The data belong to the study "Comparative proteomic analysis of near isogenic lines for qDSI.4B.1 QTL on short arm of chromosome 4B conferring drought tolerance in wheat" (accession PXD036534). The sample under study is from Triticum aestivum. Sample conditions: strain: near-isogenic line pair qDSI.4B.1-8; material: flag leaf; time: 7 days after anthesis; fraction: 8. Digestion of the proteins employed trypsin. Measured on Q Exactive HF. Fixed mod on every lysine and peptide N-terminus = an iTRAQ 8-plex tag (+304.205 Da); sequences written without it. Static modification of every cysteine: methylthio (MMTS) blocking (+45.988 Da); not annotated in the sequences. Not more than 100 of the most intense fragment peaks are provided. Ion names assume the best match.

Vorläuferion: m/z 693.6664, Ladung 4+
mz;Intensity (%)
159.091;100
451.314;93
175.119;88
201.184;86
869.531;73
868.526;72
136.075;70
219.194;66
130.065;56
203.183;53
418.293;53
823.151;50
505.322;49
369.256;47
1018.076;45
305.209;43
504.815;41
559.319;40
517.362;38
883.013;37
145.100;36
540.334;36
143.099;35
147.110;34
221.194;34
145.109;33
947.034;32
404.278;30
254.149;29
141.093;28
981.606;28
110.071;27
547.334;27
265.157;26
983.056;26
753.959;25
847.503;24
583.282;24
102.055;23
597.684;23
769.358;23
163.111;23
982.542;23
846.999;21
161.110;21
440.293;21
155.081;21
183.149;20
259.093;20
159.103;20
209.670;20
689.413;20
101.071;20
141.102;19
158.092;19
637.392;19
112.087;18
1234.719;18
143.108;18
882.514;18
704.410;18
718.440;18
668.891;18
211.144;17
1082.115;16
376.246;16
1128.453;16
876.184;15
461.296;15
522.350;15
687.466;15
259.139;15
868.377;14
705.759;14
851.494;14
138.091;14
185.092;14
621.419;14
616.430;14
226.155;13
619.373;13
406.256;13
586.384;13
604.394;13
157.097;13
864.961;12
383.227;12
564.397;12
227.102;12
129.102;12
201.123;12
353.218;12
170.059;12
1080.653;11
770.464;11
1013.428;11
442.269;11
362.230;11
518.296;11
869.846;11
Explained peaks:
ion	m/z
y1 +R	175.119
y5	559.319
y8 +PLV	868.526
y9 +L	981.606
y13^2	718.440
y14^2 +A	753.959
y15^2 +W	846.999
y16^2 +A	882.514
y17^2 +E	947.034
y18^2 +A	982.542
y19^2 +A	1018.076
b1^2 +K	369.256
b3^2 +AA	440.293
b4^2 +E	504.815
b5^2 +A	540.334
b7^2 +WA	668.891
b8^2 +A	704.410
b11^3 +LNR	597.684
y1-NH3	158.092
y2-NH3	259.139
y8-NH3	851.494
y11-NH3	1234.719
prec-NH3^4	689.413
internal-VPSV	383.227
imm(E)	102.055
imm(R-NH3)	112.087
imm(W)	159.091
whole tag	305.209
y15^2 isotope	847.503
y8 isotope	869.531
y16^2 isotope	883.013
Matches:
* KAAEAWAALNRLPLVPSVTR [high]
Calculated mass: 2770.6431 Da
Intensity explained: 38%
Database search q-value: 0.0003
Precursor neutral mass: 2770.636 Da
Stretches of unproven order: L9-R11, P13-V15, P16-T19